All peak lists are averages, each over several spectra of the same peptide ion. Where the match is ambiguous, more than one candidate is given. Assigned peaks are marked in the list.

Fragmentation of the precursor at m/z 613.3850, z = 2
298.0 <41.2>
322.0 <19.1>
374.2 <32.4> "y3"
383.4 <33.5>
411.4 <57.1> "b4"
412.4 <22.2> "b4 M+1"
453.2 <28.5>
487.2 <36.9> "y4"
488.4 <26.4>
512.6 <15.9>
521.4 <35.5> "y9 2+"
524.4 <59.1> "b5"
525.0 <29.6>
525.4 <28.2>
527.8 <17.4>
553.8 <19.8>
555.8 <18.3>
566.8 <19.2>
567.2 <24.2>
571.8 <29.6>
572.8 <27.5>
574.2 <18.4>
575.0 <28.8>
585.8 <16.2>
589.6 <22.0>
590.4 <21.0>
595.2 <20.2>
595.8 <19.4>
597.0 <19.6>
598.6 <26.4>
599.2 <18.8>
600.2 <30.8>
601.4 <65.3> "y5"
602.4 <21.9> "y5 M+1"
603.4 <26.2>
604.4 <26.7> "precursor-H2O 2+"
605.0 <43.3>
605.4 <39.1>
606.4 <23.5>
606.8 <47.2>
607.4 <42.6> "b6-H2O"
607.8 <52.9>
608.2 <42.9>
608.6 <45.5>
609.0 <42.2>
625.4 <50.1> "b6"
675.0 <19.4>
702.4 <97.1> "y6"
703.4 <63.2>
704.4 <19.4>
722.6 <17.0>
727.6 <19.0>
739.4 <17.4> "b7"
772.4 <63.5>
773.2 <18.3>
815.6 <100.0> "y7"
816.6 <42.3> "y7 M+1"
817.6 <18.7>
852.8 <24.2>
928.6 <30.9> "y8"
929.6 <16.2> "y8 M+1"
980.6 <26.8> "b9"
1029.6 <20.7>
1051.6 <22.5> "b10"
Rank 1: LALIITNIQAR, probability 99%
PTMs: none; Elemental formula: C55H100N16O15; Calculated monoisotopic mass: 1224.7554 Da; Intensity explained: 39%

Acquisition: Species sampled: Danio rerio. Fragment ions were generated by CID. Expect fragment mass errors of up to 0.5 m/z.